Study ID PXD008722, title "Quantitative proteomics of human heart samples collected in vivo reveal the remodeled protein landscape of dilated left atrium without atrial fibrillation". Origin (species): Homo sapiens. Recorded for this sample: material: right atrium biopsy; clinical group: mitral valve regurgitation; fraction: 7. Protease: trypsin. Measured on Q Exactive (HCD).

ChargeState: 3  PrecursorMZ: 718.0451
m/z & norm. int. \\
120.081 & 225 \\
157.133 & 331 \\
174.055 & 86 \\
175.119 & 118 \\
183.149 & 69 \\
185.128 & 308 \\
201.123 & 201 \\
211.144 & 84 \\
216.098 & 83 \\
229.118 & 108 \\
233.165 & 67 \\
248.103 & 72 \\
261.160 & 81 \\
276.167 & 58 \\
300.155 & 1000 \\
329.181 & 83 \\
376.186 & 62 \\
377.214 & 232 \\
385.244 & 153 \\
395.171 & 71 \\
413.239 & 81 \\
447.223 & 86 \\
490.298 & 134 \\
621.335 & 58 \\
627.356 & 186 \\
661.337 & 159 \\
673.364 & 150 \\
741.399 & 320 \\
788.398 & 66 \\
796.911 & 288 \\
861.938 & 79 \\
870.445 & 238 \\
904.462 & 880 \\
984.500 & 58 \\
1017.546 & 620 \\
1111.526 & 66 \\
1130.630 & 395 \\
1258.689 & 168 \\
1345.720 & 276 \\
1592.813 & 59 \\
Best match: LADLFGW[Trp->Kynurenin]SQLIYNHITTR
Reliability: very likely, 85%
Chemical formula: C99H150N26O28; Calculated monoisotopic mass: 2151.1113 Da; Precursor mass error: +1.0 ppm; Cleavages seen: 15 of 17; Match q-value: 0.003; Protein match: Alpha-adducin (ADD1, P35611); Residues: 155-172; Precursor neutral mass: 2151.113 Da; Residues the ladder does not order: L1-A2, G6-W7
Peak annotations: {"immonium F": 120.081, "a2+": 157.133, "y1+": 175.119, "b2+": 185.128, "int. DL-CO": 201.123, "int. SQ": 216.098, "int. DL": 229.118, "int. LF-CO": 233.165, "int. GW[Trp->Kynurenin]": 248.103, "int. LF": 261.160, "y2+": 276.167, "b3+": 300.155, "int. SQL": 329.181, "int. DLF": 376.186, "y3+": 377.214, "a4+": 385.244, "int. FGW[Trp->Kynurenin]": 395.171, "b4+": 413.239, "int. ADLF": 447.223, "y4+": 490.298, "y10-NH3++": 621.335, "y5+": 627.356, "y11++": 673.364, "y6+": 741.399, "y13-NH3++": 788.398, "y13++": 796.911, "y14-NH3++": 861.938, "y14++": 870.445, "y7+": 904.462, "y16++": 984.500, "y8+": 1017.546, "y9+": 1130.630, "y10+": 1258.689, "y11+": 1345.720, "y13+": 1592.813}